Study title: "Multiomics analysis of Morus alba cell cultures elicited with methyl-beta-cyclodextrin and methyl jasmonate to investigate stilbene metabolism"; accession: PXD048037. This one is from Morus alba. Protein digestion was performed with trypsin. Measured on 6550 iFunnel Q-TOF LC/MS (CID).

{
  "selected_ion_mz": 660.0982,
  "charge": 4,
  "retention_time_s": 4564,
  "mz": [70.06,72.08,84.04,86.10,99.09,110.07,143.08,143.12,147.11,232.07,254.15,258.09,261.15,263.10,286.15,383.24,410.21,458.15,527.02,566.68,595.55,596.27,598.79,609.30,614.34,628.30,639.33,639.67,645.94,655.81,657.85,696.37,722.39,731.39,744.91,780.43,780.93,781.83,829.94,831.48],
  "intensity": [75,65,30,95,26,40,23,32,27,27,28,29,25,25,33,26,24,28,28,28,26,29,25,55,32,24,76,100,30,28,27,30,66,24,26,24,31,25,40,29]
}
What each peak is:
y1	147.11
y3	383.24
y13^2+	744.91
y14^2+	780.43
y15^2+	829.94
y17^3+	639.33
b6	609.30
b7	722.39
internal PC[Carbamidomethyl]	258.09
imm(P)	70.06
imm(V)	72.08
imm(L/I)	86.10
imm(H)	110.07
y17^3+ isotope	639.67
y14^2+ isotope	780.93
Suggested sequence: TAHELGIPC[Carbamidomethyl]VAVYSTIDKDALHVK
Estimated probability: 0.90
Lower-ranked matches: none found
Chemical formula: C117H189N31O36S | Theoretical neutral mass: 2636.3632 Da | Precursor mass error: +0.2 ppm | Cleavages seen: 7 of 23 | Source protein: Biotin carboxylase (L484_008219, W9RVM8) | Observed mass: 2636.364 Da | Stretches of unproven order: T1-G6, P8-C9, V12-L21, H22-V23